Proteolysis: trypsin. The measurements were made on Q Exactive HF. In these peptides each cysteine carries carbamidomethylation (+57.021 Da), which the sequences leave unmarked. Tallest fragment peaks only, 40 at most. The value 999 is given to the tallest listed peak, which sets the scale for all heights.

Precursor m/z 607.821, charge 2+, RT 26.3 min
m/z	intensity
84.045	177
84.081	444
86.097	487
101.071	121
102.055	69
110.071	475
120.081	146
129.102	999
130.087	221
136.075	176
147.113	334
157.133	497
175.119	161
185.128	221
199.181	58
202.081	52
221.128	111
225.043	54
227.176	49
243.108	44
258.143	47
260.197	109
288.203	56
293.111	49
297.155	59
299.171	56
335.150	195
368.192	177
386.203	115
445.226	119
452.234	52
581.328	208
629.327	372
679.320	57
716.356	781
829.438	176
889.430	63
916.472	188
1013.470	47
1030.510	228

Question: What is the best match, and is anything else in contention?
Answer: AINSISPSGGPSK (confidence 0.99)

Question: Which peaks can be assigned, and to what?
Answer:
mz,ion
84.081,Imm-K-NH3
86.097,Imm-L/I
129.102,y1-H2O
130.087,y1-NH3
147.113,y1
157.133,a2
185.128,b2
202.081,int. NS
299.171,b3
368.192,b4-H2O
386.203,b4
629.327,y7
716.356,y8
829.438,y9
916.472,y10
1030.510,y11

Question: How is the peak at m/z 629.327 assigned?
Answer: The signal at m/z 629.327 corresponds to y7, namely the last 7 residues (PSGGPSK), charge 1+.

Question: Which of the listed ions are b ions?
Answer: b2, b3 and b4.

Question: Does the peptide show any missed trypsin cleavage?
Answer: It has none.

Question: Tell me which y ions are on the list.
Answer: y1, y7, y8, y9, y10 and y11.